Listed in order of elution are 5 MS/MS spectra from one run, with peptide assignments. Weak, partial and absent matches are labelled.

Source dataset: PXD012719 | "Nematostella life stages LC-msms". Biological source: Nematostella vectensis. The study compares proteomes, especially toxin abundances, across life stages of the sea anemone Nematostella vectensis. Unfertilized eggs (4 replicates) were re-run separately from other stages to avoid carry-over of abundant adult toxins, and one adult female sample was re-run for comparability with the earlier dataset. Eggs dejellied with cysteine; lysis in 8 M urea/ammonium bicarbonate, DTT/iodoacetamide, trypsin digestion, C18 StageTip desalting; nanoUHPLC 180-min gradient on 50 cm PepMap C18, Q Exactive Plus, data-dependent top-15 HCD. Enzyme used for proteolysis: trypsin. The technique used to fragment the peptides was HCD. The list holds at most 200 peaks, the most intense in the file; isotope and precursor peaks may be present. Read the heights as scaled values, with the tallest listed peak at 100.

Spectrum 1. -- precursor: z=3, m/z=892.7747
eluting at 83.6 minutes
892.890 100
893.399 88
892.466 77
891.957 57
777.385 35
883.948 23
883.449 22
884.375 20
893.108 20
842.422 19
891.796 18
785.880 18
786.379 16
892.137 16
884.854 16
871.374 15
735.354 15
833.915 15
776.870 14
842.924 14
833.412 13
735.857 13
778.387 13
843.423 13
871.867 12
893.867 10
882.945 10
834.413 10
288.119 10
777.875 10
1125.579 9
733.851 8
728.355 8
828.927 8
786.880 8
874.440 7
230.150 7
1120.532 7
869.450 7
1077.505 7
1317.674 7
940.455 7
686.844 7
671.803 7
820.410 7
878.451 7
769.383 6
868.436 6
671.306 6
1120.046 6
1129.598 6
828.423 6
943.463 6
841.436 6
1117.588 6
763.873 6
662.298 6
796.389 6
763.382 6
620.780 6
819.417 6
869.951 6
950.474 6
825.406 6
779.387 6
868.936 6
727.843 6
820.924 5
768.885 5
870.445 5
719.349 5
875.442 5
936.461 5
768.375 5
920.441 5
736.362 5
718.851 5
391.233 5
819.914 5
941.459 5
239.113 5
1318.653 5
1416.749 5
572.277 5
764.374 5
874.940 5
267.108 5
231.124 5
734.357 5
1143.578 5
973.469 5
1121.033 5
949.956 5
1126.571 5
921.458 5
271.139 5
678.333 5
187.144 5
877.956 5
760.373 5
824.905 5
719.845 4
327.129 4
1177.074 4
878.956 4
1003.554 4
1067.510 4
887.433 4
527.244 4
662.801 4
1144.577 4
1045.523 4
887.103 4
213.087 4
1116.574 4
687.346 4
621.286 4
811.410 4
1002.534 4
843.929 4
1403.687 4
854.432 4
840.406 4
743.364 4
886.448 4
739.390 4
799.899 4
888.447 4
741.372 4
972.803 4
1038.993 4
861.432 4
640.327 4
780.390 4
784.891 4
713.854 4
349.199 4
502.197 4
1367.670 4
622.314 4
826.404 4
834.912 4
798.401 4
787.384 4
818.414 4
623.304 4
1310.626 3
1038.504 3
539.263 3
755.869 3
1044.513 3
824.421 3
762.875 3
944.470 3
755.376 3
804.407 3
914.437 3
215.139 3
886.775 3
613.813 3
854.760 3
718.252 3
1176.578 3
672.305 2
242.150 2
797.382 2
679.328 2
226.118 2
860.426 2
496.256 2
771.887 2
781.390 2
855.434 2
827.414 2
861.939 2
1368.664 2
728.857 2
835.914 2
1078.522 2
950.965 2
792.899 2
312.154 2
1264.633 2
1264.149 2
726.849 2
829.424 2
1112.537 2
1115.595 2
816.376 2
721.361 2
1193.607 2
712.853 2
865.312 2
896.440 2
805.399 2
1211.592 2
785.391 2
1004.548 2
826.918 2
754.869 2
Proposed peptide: DKEAFDKC[+57.0215]HIIGALHYPSSMLSR selected as M+1
Conf.: fair, 80%
Fragment assignments: 226.12 (b2-H2O) | 539.26 (y9++) | 622.31 (y11-H2O++) | 743.36 (b13++) | 760.37 (y7-NH3) | 777.39 (y7) | 778.39 (y7 13C) | 779.39 (y7 13C2) | 780.39 (y7 13C3) | 799.90 (b14++) | 816.38 (b7-H2O) | 841.44 (y15++) | 868.44 (b15++) | 868.94 (b15++ 13C) | 886.45 (parent-H2O+++) | 886.78 (parent-H2O+++ 13C) | 887.10 (parent-H2O+++ 13C2) | 887.43 (parent-H2O+++ 13C3) | 921.46 (y16++) | 940.46 (y8) | 941.46 (y8 13C) | 949.96 (b16++) | 1077.51 (y9) | 1116.57 (y19++) | 1143.58 (y20-NH3++) | 1318.65 (y12)

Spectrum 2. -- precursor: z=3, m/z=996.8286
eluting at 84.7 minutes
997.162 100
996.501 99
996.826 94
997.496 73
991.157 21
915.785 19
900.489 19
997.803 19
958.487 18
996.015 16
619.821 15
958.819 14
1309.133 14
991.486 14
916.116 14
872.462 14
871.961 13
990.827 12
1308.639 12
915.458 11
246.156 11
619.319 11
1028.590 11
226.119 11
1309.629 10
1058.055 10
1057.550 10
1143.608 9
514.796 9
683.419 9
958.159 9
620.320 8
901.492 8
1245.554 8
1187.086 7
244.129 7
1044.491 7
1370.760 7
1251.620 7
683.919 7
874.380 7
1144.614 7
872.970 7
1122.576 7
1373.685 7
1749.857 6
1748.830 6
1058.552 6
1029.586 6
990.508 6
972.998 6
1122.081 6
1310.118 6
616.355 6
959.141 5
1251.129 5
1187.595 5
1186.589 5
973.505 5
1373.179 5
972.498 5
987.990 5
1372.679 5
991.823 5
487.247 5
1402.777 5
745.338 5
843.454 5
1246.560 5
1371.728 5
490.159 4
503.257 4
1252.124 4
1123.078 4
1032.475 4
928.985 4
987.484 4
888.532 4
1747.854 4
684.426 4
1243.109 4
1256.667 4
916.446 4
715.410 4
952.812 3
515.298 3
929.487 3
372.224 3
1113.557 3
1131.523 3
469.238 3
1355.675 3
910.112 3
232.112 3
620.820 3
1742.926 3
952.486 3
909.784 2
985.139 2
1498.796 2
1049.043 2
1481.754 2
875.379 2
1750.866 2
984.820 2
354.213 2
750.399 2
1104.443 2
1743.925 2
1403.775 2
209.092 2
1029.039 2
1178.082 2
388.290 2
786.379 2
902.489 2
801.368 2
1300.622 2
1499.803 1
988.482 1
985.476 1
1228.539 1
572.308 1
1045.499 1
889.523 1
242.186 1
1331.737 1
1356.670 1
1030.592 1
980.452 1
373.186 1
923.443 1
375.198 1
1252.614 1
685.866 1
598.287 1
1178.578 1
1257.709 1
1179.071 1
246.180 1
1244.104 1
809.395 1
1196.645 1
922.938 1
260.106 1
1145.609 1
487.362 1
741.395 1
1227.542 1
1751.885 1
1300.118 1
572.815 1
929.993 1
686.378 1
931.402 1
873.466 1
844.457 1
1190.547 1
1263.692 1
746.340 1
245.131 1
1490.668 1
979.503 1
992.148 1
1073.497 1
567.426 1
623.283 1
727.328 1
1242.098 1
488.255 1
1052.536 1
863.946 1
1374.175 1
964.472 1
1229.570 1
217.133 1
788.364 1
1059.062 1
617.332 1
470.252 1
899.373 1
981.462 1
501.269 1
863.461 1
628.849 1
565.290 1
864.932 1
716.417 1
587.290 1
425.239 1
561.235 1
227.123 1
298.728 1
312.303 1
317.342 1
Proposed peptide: no reliable match

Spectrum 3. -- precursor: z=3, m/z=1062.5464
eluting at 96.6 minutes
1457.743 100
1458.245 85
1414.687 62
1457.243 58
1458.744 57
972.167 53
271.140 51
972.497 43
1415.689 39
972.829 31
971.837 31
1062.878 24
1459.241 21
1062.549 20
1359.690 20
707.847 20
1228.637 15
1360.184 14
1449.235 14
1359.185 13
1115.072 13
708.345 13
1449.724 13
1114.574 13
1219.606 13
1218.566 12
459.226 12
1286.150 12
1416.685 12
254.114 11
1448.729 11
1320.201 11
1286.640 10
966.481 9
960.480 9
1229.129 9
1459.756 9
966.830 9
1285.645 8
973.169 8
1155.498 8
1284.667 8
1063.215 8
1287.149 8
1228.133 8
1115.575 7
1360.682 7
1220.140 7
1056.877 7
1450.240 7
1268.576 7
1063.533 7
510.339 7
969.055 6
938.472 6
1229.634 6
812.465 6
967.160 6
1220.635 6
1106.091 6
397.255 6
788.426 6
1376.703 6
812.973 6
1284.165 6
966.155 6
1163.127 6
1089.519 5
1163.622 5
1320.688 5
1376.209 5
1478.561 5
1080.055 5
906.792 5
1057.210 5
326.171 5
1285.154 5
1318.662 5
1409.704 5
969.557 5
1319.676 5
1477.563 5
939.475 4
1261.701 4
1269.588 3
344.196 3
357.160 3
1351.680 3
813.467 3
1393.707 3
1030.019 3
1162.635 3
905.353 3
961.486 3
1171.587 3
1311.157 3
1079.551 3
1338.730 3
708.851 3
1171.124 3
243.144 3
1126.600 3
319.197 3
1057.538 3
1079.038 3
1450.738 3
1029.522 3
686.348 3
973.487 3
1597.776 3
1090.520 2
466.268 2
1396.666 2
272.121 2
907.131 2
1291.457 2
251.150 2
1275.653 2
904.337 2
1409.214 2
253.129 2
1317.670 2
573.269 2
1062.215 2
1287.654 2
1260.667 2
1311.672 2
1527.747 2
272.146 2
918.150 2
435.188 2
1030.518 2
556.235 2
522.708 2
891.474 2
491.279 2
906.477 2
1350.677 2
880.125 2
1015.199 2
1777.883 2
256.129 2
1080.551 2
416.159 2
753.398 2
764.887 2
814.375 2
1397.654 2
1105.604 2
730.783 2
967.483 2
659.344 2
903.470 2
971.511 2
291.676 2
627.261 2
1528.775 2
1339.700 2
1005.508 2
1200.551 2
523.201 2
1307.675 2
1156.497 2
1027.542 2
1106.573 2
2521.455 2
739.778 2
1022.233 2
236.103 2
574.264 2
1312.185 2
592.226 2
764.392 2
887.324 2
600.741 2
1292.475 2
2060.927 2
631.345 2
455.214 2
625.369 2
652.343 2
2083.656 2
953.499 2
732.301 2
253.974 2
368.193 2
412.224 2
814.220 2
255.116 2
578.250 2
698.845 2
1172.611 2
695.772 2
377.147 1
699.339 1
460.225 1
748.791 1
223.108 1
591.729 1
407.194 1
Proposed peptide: NGVPVFDNLAVNRPC[+57.0215]VNGPPKGQTWFTAK selected as M+2
Conf.: good, 90%
PTMs: carbamidomethylation on C15; Matched intensity: 62%; Bonds covered: 15 of 28; Residues the ladder does not order: N1-V3, F6-D7, N12-N17, P19-K21, G22-Q23, T27-K29
Fragment assignments: 243.14 (a3) | 253.13 (b3-H2O) | 254.11 (b3-NH3) | 255.12 (b3-NH3 13C) | 271.14 (b3) | 272.15 (b3 13C) | 319.20 (y3) | 344.20 (internal-PVF) | 357.16 (internal-PC[+57.0215]V) | 368.19 (b4) | 377.15 (internal-FDN) | 459.23 (internal-PVFD) | 460.23 (internal-PVFD 13C) | 466.27 (y4) | 573.27 (internal-PVFDN) | 652.34 (y5) | 659.34 (y12++) | 686.35 (internal-PVFDNL) | 707.85 (y13-NH3++) | 708.35 (y13-NH3++ 13C) | 708.85 (y13-NH3++ 13C2) | 753.40 (y6) | 938.47 (y8) | 939.48 (y8 13C) | 971.84 (y26+++) | 972.17 (y26+++ 13C) | 972.50 (y26+++ 13C2) | 972.83 (y26+++ 13C3) | 1029.52 (y18++) | 1030.02 (y18++ 13C) | 1030.52 (y18++ 13C2) | 1079.04 (y19++) | 1114.57 (y20++) | 1115.07 (y20++ 13C) | 1115.58 (y20++ 13C2) | 1126.60 (b11) | 1171.12 (y21++) | 1219.61 (y22-NH3++) | 1228.13 (y22++) | 1228.64 (y22++ 13C) | 1229.13 (y22++ 13C2) | 1229.63 (y22++ 13C3) | 1260.67 (y11) | 1317.67 (y12) | 1318.66 (y12 13C) | 1319.68 (y12 13C2) | 1320.69 (y12 13C3) | 1350.68 (b25-H2O++) | 1359.19 (y24++) | 1359.69 (y24++ 13C) | 1360.18 (y24++ 13C2) | 1360.68 (y24++ 13C3) | 1414.69 (y13-NH3) | 1415.69 (y13-NH3 13C) | 1416.69 (y13-NH3 13C2) | 1448.73 (y26-NH3++) | 1449.24 (y26-NH3++ 13C) | 1457.24 (y26++) | 1457.74 (y26++ 13C) | 1458.25 (y26++ 13C2) | 1458.74 (y26++ 13C3)

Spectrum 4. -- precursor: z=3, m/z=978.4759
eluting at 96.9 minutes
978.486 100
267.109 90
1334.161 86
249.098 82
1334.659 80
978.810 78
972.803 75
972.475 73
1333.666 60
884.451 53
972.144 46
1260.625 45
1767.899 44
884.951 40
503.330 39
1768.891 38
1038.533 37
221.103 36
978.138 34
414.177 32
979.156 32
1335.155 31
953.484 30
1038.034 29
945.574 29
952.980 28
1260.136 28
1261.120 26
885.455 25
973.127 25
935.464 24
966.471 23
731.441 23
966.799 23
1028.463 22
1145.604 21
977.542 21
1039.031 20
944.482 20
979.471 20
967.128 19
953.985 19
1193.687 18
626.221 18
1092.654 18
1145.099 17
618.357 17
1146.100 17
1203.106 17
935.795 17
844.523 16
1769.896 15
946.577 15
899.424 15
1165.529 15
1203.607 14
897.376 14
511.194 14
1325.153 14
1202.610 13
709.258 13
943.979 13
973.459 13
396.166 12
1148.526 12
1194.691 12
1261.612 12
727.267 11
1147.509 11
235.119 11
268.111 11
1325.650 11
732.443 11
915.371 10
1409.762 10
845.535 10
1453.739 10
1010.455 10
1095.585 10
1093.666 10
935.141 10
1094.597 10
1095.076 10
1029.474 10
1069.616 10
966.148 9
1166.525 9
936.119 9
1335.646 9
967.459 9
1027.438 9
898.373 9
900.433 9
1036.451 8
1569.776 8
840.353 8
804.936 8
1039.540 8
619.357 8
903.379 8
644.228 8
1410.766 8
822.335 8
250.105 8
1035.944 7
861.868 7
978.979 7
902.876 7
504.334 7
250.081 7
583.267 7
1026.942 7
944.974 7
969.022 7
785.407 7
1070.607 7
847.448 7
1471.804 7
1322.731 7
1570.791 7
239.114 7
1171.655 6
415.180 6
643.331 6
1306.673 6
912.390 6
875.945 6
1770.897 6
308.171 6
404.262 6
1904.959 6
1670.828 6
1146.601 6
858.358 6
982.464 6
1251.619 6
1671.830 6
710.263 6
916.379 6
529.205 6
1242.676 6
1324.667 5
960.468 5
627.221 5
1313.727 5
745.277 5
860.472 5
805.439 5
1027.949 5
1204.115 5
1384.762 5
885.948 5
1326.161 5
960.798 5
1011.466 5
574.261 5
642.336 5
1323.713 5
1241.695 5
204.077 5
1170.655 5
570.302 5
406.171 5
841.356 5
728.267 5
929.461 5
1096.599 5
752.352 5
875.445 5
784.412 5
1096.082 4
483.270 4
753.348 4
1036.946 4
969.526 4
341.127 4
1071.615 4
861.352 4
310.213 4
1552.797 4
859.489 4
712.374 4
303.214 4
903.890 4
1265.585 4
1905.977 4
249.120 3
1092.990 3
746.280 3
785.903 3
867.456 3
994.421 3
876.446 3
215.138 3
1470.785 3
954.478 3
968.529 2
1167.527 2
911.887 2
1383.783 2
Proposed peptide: EHFDDTIGIHPTC[+57.0215]SETFTLLDVTKR selected as M+1
Conf.: firm, 99%
PTMs: carbamidomethylation on C13; Matched intensity: 66%; Bonds covered: 21 of 24; Residues the ladder does not order: E1-H2, G8-I9, K24-R25
Fragment assignments: 215.14 (internal-TI) | 235.12 (internal-HP) | 239.11 (a2) | 249.10 (b2-H2O) | 267.11 (b2) | 268.11 (b2 13C) | 303.21 (y2) | 308.17 (internal-GIH) | 396.17 (b3-H2O) | 404.26 (y3) | 414.18 (b3) | 415.18 (b3 13C) | 503.33 (y4) | 504.33 (y4 13C) | 511.19 (b4-H2O) | 529.21 (b4) | 574.26 (b10-H2O++) | 583.27 (b10++) | 618.36 (y5) | 619.36 (y5 13C) | 626.22 (b5-H2O) | 627.22 (b5-H2O 13C) | 644.23 (b5) | 727.27 (b6-H2O) | 728.27 (b6-H2O 13C) | 731.44 (y6) | 732.44 (y6 13C) | 745.28 (b6) | 746.28 (b6 13C) | 785.41 (y13++) | 785.90 (y13++ 13C) | 840.35 (b7-H2O) | 841.36 (b7-H2O 13C) | 844.52 (y7) | 858.36 (b7) | 875.45 (y15-H2O++) | 875.95 (y15-NH3++) | 876.45 (y15-NH3++ 13C) | 884.45 (y15++) | 884.95 (y15++ 13C) | 885.46 (y15++ 13C2) | 885.95 (y15++ 13C3) | 897.38 (b8-H2O) | 898.37 (b8-H2O 13C) | 911.89 (b16-H2O++) | 912.39 (b16-H2O++ 13C) | 943.98 (y16-H2O++) | 944.48 (y16-H2O++ 13C) | 945.57 (y8) | 946.58 (y8 13C) | 952.98 (y16++) | 953.48 (y16++ 13C) | 953.99 (y16++ 13C2) | 954.48 (y16++ 13C3) | 972.14 (parent-H2O+++) | 972.48 (parent-H2O+++ 13C) | 972.80 (parent-H2O+++ 13C2) | 978.14 (parent+++) | 994.42 (b17++) | 1010.46 (b9-H2O) | 1011.47 (b9-H2O 13C) | 1028.46 (b9) | 1029.47 (b9 13C) | 1035.94 (b18-H2O++) | 1036.45 (b18-H2O++ 13C) | 1036.95 (b18-H2O++ 13C2) | 1038.03 (y18++) | 1038.53 (y18++ 13C) | 1039.03 (y18++ 13C2) | 1039.54 (y18++ 13C3) | 1092.65 (y9) | 1093.67 (y9 13C) | 1145.10 (y20++) | 1145.60 (y20++ 13C) | 1146.10 (y20++ 13C2) | 1146.60 (y20++ 13C3) | 1147.51 (b10-H2O) | 1165.53 (b10) | 1166.53 (b10 13C) | 1167.53 (b10 13C2) | 1193.69 (y10) | 1194.69 (y10 13C) | 1202.61 (y21++) | 1203.11 (y21++ 13C) | 1203.61 (y21++ 13C2) | 1204.12 (y21++ 13C3) | 1251.62 (y22-NH3++) | 1260.14 (y22++) | 1322.73 (y11) | 1324.67 (y23-H2O++) | 1325.15 (y23-NH3++) | 1325.65 (y23-NH3++ 13C) | 1326.16 (y23-NH3++ 13C2) | 1333.67 (y23++) | 1334.16 (y23++ 13C) | 1334.66 (y23++ 13C2) | 1335.16 (y23++ 13C3) | 1409.76 (y12) | 1410.77 (y12 13C) | 1569.78 (y13) | 1570.79 (y13 13C) | 1670.83 (y14) | 1671.83 (y14 13C) | 1767.90 (y15) | 1768.89 (y15 13C) | 1769.90 (y15 13C2) | 1770.90 (y15 13C3) | 1904.96 (y16) | 1905.98 (y16 13C)

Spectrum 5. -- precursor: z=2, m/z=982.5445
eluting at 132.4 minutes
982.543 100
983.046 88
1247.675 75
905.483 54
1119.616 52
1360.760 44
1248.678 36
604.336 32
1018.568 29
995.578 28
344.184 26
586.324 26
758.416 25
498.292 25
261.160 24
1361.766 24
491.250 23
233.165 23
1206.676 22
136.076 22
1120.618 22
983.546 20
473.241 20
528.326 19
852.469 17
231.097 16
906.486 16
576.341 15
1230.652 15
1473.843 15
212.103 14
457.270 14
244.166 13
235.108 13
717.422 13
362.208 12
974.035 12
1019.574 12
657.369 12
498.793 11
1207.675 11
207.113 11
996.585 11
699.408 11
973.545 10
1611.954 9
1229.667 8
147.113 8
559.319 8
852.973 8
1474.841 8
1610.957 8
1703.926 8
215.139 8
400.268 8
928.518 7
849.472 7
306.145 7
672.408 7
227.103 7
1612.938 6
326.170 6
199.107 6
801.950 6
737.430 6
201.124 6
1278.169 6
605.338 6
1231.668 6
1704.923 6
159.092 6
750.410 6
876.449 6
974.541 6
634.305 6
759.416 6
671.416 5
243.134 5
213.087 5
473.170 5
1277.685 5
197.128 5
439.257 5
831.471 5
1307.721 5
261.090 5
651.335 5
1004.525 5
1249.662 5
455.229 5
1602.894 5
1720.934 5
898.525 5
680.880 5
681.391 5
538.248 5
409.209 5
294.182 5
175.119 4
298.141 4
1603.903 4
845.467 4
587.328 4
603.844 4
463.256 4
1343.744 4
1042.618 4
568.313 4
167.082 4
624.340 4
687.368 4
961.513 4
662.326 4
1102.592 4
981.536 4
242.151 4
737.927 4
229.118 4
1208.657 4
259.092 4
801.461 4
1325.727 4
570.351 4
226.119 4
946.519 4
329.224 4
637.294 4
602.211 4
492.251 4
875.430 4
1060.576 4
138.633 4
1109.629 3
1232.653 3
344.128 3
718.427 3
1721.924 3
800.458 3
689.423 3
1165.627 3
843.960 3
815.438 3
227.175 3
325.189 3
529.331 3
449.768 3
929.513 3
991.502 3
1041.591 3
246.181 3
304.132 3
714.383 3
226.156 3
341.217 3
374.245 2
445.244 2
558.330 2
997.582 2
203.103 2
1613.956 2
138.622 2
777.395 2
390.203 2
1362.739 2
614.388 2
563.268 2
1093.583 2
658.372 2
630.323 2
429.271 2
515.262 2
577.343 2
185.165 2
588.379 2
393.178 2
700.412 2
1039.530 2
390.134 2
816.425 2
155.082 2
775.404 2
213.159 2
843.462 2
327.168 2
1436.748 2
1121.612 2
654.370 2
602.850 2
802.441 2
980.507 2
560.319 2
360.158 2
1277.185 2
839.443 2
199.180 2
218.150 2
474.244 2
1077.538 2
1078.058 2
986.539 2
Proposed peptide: FLTELIQTIFTEQRPK
Conf.: firm, 99%
PTMs: none; Matched intensity: 70%; Bonds covered: 14 of 15; Residues the ladder does not order: F1-L2
Fragment assignments: 147.11 (y1) | 197.13 (internal-LT-H2O) | 199.18 (internal-LI-CO) | 203.10 (internal-TE-CO) | 213.09 (internal-TE-H2O) | 215.14 (internal-LT) | 226.16 (y2-H2O) | 227.18 (internal-LI) | 231.10 (internal-TE) | 233.17 (a2) | 242.15 (internal-IQ) | 243.13 (internal-EL) | 244.17 (y2) | 261.16 (b2) | 326.17 (internal-LTE-H2O) | 344.18 (internal-LTE) | 362.21 (b3) | 400.27 (y3) | 463.26 (a4) | 473.24 (b4-H2O) | 474.24 (b4-H2O 13C) | 491.25 (b4) | 492.25 (b4 13C) | 528.33 (y4) | 529.33 (y4 13C) | 576.34 (a5) | 577.34 (a5 13C) | 586.32 (b5-H2O) | 587.33 (b5-H2O 13C) | 604.34 (b5) | 605.34 (b5 13C) | 624.34 (y10++) | 657.37 (y5) | 658.37 (y5 13C) | 680.88 (y11++) | 689.42 (a6) | 699.41 (b6-H2O) | 700.41 (b6-H2O 13C) | 717.42 (b6) | 718.43 (b6 13C) | 737.43 (y12++) | 737.93 (y12++ 13C) | 758.42 (y6) | 759.42 (y6 13C) | 801.95 (y13++) | 843.46 (y14-H2O++) | 843.96 (y14-NH3++) | 845.47 (b7) | 852.47 (y14++) | 852.97 (y14++ 13C) | 905.48 (y7) | 906.49 (y7 13C) | 928.52 (b8-H2O) | 929.51 (b8-H2O 13C) | 946.52 (b8) | 973.55 (parent-H2O++) | 974.04 (parent-NH3++) | 974.54 (parent-NH3++ 13C) | 982.54 (parent++) | 983.05 (parent++ 13C) | 983.55 (parent++ 13C2) | 1018.57 (y8) | 1019.57 (y8 13C) | 1041.59 (b9-H2O) | 1102.59 (y9-NH3) | 1119.62 (y9) | 1120.62 (y9 13C) | 1121.61 (y9 13C2) | 1206.68 (b10) | 1207.68 (b10 13C) | 1229.67 (y10-H2O) | 1230.65 (y10-NH3) | 1247.68 (y10) | 1248.68 (y10 13C) | 1307.72 (b11) | 1343.74 (y11-NH3) | 1360.76 (y11) | 1361.77 (y11 13C) | 1473.84 (y12) | 1474.84 (y12 13C) | 1602.89 (y13) | 1603.90 (y13 13C) | 1703.93 (y14) | 1704.92 (y14 13C) | 1720.93 (b14) | 1721.92 (b14 13C)